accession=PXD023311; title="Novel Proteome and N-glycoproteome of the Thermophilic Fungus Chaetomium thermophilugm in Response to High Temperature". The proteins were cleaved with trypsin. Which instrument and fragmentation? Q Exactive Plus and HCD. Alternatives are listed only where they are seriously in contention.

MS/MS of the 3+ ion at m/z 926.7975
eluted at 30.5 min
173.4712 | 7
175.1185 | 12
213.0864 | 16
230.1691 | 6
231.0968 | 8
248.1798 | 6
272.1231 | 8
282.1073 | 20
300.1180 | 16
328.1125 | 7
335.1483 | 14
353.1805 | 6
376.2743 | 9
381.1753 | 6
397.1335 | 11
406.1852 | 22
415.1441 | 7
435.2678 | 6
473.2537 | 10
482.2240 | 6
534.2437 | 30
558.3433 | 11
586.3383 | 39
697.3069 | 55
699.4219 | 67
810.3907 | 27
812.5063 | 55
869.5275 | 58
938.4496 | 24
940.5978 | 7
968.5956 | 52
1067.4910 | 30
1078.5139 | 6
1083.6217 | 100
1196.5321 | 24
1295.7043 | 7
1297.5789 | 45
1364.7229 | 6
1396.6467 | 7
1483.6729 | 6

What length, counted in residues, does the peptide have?
22 amino acid residues.

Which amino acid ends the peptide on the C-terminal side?
R, arginine.

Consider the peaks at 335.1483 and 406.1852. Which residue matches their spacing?
For a gap of 71.0369, the match is alanine (A), with residue mass 71.0371.

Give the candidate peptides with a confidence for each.
[+229.1629]-ENILLGVDPDSVTEEQLYQAC[+57.0215]R, 0.99

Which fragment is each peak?
* 175.1185 = y(1)
* 213.0864 = internal-DP
* 230.1691 = cleaved tag
* 231.0968 = internal-TE
* 272.1231 = internal-GVD
* 282.1073 = internal-PDS-H2O
* 300.1180 = internal-PDS
* 328.1125 = internal-DPD
* 335.1483 = y(2)
* 406.1852 = y(3)
* 415.1441 = internal-DPDS
* 473.2537 = b(2)
* 534.2437 = y(4)
* 558.3433 = a(3)
* 586.3383 = b(3)
* 697.3069 = y(5)
* 699.4219 = b(4)
* 810.3907 = y(6)
* 812.5063 = b(5)
* 869.5275 = b(6)
* 938.4496 = y(7)
* 940.5978 = a(7)
* 968.5956 = b(7)
* 1067.4910 = y(8)
* 1083.6217 = b(8)
* 1196.5321 = y(9)
* 1295.7043 = b(10)
* 1297.5789 = y(10)
* 1364.7229 = b(11)-H2O
* 1396.6467 = y(11)
* 1483.6729 = y(12)

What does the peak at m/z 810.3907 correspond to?
m/z 810.3907 represents y(6), namely the last 6 residues (LYQACR), charge 1+.